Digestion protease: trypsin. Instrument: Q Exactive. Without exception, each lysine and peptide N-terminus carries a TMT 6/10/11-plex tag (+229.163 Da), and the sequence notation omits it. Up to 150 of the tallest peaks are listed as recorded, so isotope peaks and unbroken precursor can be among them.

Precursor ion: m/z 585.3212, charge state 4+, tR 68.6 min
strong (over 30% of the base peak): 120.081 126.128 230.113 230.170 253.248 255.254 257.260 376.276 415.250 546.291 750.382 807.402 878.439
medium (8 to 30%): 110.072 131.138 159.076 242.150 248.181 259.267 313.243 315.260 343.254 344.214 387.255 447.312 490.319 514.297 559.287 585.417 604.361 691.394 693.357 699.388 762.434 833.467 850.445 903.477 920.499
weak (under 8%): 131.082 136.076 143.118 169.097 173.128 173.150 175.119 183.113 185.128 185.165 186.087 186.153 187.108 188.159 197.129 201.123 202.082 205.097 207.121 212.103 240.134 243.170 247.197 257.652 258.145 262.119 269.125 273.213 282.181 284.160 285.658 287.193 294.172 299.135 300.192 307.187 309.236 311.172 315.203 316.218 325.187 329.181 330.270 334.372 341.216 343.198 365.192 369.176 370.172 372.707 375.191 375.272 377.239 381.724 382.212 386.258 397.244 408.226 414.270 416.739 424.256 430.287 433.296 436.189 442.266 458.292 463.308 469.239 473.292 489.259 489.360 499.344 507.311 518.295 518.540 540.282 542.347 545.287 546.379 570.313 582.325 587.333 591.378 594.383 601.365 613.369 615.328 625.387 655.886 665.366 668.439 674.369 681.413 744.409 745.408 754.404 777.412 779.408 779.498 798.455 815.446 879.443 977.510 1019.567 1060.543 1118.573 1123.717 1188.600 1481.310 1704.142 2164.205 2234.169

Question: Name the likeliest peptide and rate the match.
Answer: NAMFGGAVTGALVSAASNNK [99%]

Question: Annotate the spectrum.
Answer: y1 376.276, y2 490.319, y3 604.361, y4 691.394, y5 762.434, y6 833.467, y7 920.499, y8 1019.567, b1 344.214, b2 415.250, b3 546.291, b4 693.357, b5 750.382, b6 807.402, b7 878.439, b8 977.510, y2-NH3 473.292, y3-NH3 587.333, y3-NH3++ 294.172, y4-NH3 674.369, y5-NH3 745.408, y7-NH3 903.477, b2-H2O 397.244, b9-H2O 1060.543, b11-H2O 1188.600, a1 316.218, a2 387.255, a3 518.295, a4 665.366, a6 779.408, a7 850.445, TG-CO internal 131.082, TG internal 159.076, VS-H2O internal 169.097, VT-CO internal 173.128, VT-H2O internal 183.113, AL internal 185.128, GGA internal 186.087, VS internal 187.108, VT internal 201.123, SN internal 202.082, FG internal 205.097, TGA-H2O internal 212.103, TGA internal 230.113, VTG-H2O internal 240.134, GAL internal 242.150, VTG internal 258.145, FGG internal 262.119, LVS-H2O internal 282.181, LVS internal 300.192, GAVT internal 329.181, GALV internal 341.216, TGAL internal 343.198, immonium F 120.081, cleaved tag 230.170, reporter ion 126.128, reporter ion 131.138, b7 M+1 879.443

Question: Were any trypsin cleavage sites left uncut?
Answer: Count: 0.

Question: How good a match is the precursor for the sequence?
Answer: theoretical_mz=585.3202; error=+1.7 ppm.